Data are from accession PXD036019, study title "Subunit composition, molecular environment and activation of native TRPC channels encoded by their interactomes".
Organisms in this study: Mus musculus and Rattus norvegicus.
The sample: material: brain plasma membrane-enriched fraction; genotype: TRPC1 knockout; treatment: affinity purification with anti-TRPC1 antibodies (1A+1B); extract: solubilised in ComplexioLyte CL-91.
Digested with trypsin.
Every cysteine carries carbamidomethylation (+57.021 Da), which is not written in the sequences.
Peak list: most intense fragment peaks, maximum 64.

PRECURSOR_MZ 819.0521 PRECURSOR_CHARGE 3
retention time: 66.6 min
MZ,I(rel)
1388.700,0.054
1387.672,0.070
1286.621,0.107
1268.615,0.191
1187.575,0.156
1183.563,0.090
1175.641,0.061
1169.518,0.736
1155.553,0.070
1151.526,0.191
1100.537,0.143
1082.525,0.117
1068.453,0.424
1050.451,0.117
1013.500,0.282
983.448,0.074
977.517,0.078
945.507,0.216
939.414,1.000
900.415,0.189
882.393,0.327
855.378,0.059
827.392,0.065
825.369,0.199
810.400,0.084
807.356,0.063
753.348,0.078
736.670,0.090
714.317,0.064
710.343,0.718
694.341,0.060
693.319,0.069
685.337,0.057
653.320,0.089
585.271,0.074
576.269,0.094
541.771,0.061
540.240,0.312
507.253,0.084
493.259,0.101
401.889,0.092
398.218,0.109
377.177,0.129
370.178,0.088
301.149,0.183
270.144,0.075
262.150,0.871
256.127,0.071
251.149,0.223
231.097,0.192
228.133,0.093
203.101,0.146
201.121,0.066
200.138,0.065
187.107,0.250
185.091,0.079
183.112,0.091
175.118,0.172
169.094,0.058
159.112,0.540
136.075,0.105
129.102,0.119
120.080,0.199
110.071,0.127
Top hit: SVNLSDHFLSSVTEGGN[Deamidated]GLYDSR [0.99]
Modifications: deamidation on N17
Chemical formula: C104H159N29O40
Mass error: +1.9 ppm
Cleavages seen: 18 of 22
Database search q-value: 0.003
Protein: Double zinc ribbon and ankyrin repeat-containing protein 1 (Dzank1, Q8C008)
Position in protein: 570-592
Taxon: Mus musculus
Precursor neutral mass: 2454.134 Da
Order not fixed by the main ion series: S1-V2, L4-H7
Matched peaks:
- immonium H, 110.071
- immonium F, 120.080
- immonium Y, 136.075
- a2, 159.112
- b2-H2O, 169.094
- y1, 175.118
- internal LS-H2O, 183.112
- b2, 187.107
- internal NL-CO, 200.138
- internal LS, 201.121
- internal TE-CO, 203.101
- internal NL, 228.133
- internal TE, 231.097
- y2, 262.150
- b3, 301.149
- y3, 377.177
- internal HFL, 398.218
- b9++, 507.253
- y4, 540.240
- b10-H2O++, 541.771
- y5, 653.320
- b13-H2O++, 685.337
- y6-NH3, 693.319
- b13++, 694.341
- y6, 710.343
- b7, 753.348
- y7-H2O, 807.356
- y7, 825.369
- y8, 882.393
- b8, 900.415
- y9, 939.414
- b9, 1013.500
- y10-H2O, 1050.451
- y10, 1068.453
- b10-H2O, 1082.525
- b10, 1100.537
- y11, 1169.518
- b11, 1187.575
- b12, 1286.621
- b13, 1387.672